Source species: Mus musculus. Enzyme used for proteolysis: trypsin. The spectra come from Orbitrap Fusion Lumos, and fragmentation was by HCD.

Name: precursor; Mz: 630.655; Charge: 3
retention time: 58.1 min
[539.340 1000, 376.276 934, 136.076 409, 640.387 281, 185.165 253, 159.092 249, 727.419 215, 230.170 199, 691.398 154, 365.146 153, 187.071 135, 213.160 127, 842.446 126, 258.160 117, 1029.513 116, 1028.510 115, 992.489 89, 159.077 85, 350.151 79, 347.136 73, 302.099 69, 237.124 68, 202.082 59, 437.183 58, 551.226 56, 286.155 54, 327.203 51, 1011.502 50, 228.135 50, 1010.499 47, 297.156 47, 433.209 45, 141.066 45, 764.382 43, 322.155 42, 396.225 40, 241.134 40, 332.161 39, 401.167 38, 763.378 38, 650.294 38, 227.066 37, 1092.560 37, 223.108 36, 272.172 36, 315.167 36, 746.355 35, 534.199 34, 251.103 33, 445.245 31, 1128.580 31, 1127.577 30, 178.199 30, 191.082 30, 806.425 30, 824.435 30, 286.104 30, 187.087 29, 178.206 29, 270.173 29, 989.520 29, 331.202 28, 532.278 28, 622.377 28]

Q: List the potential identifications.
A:
1. VLNSYWVGEDSTYK[TMT6plex] | 0.99

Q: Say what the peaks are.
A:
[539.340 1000 y2, 376.276 934 y1, 136.076 409 Y immonium, 640.387 281 y3, 185.165 253 a2, 159.092 249 W immonium, 727.419 215 y4, 230.170 199 whole tag, 691.398 154 unknown, 365.146 153 int NSY, 187.071 135 int GE, 213.160 127 b2, 842.446 126 y5, 258.160 117 int WV-CO, 1029.513 116 y7+i, 1028.510 115 y7, 992.489 89 unknown, 159.077 85 int GE-CO, 350.151 79 int YW, 347.136 73 int NSY-H2O, 302.099 69 int GED, 237.124 68 unknown, 202.082 59 int NS, 437.183 58 int SYW, 551.226 56 int NSYW, 286.155 54 int WV, 327.203 51 b3, 1011.502 50 y7-H2O+i, 228.135 50 int LN, 1010.499 47 y7-H2O, 297.156 47 int LNS-H2O, 433.209 45 unknown, 141.066 45 unknown, 764.382 43 unknown, 322.155 42 int YW-CO, 396.225 40 b4-H2O, 241.134 40 unknown, 332.161 39 unknown, 401.167 38 int VGED, 763.378 38 b6, 650.294 38 unknown, 227.066 37 unknown, 1092.560 37 unknown, 223.108 36 int SY-CO, 272.172 36 unknown, 315.167 36 int LNS, 746.355 35 b6-NH3, 534.199 34 unknown, 251.103 33 int SY, 445.245 31 unknown, 1128.580 31 y8+i, 1127.577 30 y8, 178.199 30 unknown, 191.082 30 unknown, 806.425 30 unknown, 824.435 30 y5-H2O, 286.104 30 unknown, 187.087 29 unknown, 178.206 29 unknown, 270.173 29 y2^2, 989.520 29 unknown, 331.202 28 unknown, 532.278 28 unknown, 622.377 28 y3-H2O]

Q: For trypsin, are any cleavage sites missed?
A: No.

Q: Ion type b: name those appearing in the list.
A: b2, b3 and b6.